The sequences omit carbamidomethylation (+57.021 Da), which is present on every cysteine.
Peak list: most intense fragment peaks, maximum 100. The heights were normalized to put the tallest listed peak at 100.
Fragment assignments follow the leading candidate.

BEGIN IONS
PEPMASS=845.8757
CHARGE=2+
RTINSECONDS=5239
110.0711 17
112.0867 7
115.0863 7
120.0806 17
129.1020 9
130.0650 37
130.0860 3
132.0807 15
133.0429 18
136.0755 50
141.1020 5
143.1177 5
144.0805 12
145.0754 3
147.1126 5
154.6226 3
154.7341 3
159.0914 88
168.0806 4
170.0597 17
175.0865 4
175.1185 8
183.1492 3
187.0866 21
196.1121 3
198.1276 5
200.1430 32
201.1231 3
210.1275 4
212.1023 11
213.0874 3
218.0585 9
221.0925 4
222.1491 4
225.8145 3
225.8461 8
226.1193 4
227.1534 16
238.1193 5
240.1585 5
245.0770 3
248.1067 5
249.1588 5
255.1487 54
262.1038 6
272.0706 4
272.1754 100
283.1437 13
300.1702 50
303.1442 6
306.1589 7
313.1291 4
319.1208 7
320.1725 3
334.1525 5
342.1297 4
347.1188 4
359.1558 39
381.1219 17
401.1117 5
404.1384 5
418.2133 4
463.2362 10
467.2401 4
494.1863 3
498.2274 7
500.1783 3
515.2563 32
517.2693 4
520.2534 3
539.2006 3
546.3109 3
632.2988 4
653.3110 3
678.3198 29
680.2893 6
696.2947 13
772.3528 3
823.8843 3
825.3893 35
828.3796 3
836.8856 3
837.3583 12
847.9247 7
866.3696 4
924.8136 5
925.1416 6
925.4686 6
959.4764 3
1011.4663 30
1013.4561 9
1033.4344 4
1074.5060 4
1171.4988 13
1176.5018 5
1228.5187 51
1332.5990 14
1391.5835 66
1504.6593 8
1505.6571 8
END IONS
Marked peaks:
- 262.1038: y2 +NE
- 359.1558: y3 +P
- 515.2563: y4 +R
- 678.3198: y5 +Y
- 825.3893: y6 +F
- 1011.4663: y7 +W
- 1171.4988: y8 +C
- 1228.5187: y9 +G
- 1391.5835: y10 +Y
- 696.2947: y10++
- 1504.6593: y11 +L
- 300.1702: b2 +WL
- 463.2362: b3 +Y
- 520.2534: b4 +G
- 680.2893: b5 +C
- 866.3696: b6 +W
- 1176.5018: b8 +FY
- 1332.5990: b9 +R
- 772.3528: b11++ +PN
- 245.0770: y2-NH3
- 342.1297: y3-NH3
- 498.2274: y4-NH3
- 272.1754: a2
- 837.3583: precursor-NH3++
- 212.1023: internal PN
- 218.0585: internal GC
- 221.0925: internal YG
- 306.1589: internal WF-CO
- 319.1208: internal CW-CO
- 320.1725: internal YR
- 334.1525: internal WF
- 347.1188: internal CW
- 381.1219: internal YGC
- 404.1384: internal GCW
- 467.2401: internal FYR
- 494.1863: internal CWF
- 112.0867: immonium R-NH3
- 120.0806: immonium F
- 133.0429: immonium C(cam)
- 136.0755: immonium Y
- 159.0914: immonium W
- 1505.6571: y11 isotope
Top hit: WLYGCWFYRPNE
Conf.: very strong
Modifications: only the fixed ones; Theoretical neutral mass: 1689.7398 Da; Intensity explained: 64%; Protein: Protein polybromo-1 (PBRM1, Q86U86); Protein's organism: Homo sapiens; Neutral mass: 1689.737 Da; Termini: one end was not made by the enzyme

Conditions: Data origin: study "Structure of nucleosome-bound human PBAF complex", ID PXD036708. The biological material was derived from Homo sapiens. Sample conditions: strain: Expi293F; material: purified recombinant PBAF complex bound to acetylated nucleosome; treatment: DSS cross-linking with ADP-BeF3. Protease: trypsin. Fragmentation by HCD; spectra measured on Q Exactive.